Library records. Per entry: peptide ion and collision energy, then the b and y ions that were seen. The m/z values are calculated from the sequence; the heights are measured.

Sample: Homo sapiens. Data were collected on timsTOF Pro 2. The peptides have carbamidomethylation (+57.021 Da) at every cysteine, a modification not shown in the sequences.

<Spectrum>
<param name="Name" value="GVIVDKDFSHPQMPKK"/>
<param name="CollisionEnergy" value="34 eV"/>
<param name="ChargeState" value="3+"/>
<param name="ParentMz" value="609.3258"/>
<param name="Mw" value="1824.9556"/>
<m_z>728.412 729.364 372.261 778.898 840.432 835.440 476.755 727.398 952.503 503.301 671.850 607.803 961.499 1098.558 1099.572</m_z>
<relInt>100 83 78 74 72 71 62 57 49 46 46 41 39 30 23</relInt>
<assignment>"y_6" "y_12 2+" "y_3" "y_13 2+" "b_15 2+" "y_14 2+" "y_8 2+" "b_7" "y_8" "y_4" "y_11 2+" "y_10 2+" "b_9" "b_10" "y_9"</assignment>
</Spectrum>

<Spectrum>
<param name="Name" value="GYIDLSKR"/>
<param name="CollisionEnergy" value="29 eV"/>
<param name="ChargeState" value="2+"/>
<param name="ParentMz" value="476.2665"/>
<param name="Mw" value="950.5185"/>
<m_z>618.357 449.203 503.330 731.441 303.214 390.246</m_z>
<relInt>100 70 63 57 48 35</relInt>
<assignment>"y_5" "b_4" "y_4" "y_6" "y_2" "y_3"</assignment>
</Spectrum>

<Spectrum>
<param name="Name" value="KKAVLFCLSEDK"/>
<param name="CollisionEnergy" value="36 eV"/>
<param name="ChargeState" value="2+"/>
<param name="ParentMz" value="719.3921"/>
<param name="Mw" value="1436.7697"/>
<m_z>427.303 540.387 478.214 591.298 262.140 1011.482 847.486 1110.550 687.455 898.398 328.234 751.329 1047.602 1291.672 391.182 1176.645 960.570 1309.682 1181.587</m_z>
<relInt>100 51 45 40 40 38 37 34 32 31 27 23 22 21 19 18 15 13 11</relInt>
<assignment>"b_4" "b_5" "y_4" "y_5" "y_2" "y_8" "b_7" "y_9" "b_6" "y_7" "b_3" "y_6" "b_9" "b_11" "y_3" "b_10" "b_8" "y_11" "y_10"</assignment>
</Spectrum>

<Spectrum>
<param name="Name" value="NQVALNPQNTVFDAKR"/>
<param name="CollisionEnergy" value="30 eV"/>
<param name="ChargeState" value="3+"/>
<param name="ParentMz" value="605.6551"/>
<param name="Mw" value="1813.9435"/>
<m_z>636.346 865.453 413.214 640.341 588.312 374.251 342.177 735.415 950.505 737.394 645.333 1078.564</m_z>
<relInt>100 30 30 28 28 27 25 23 23 20 18 13</relInt>
<assignment>"y_5" "b_8" "b_4" "b_6" "y_10 2+" "y_3" "b_3" "y_6" "y_8" "b_7" "y_11 2+" "y_9"</assignment>
</Spectrum>